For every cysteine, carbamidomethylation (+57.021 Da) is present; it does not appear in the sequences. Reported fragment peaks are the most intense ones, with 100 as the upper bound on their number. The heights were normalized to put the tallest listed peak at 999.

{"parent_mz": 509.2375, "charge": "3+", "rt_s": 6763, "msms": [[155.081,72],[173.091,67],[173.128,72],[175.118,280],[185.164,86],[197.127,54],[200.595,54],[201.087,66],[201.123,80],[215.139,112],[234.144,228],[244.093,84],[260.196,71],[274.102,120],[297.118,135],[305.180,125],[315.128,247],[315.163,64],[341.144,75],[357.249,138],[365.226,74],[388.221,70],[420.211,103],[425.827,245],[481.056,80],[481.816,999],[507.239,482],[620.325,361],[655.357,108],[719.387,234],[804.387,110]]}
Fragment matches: 234.144 -> y(2) +SK | 305.180 -> y(3) +A | 420.211 -> y(4) +D | 507.239 -> y(5) +S | 620.325 -> y(6) +L | 719.387 -> y(7) +V | 201.087 -> b(2) +EA | 315.128 -> b(3) +N | 297.118 -> b(3)-H2O | 173.091 -> a(2) | 173.128 -> internal LS-CO | 201.123 -> internal LS | 244.093 -> internal NE | 274.102 -> internal SDA
Proposed sequence: EANEAYEVLSDASK
Assignment confidence: secure
Modified residues: none; Error: -2.4 ppm; Share of listed intensity explained: 47%; Backbone bonds with an ion: 8 of 13; Source protein: Chaperone protein DnaJ (dnaJ, Q9HV44); Taxon: Pseudomonas aeruginosa; Residues the ladder does not order: E1-A2, E4-E7, S13-K14

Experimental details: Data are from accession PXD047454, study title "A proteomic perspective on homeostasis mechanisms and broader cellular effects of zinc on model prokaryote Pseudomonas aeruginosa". Sampled organism(s): Pseudomonas aeruginosa PAO1. Recorded for this sample: material: cells; medium: M9 minimal medium; time: 16 h (mid-log phase). Proteins were proteolysed with trypsin. Mass spectrometer: Q Exactive.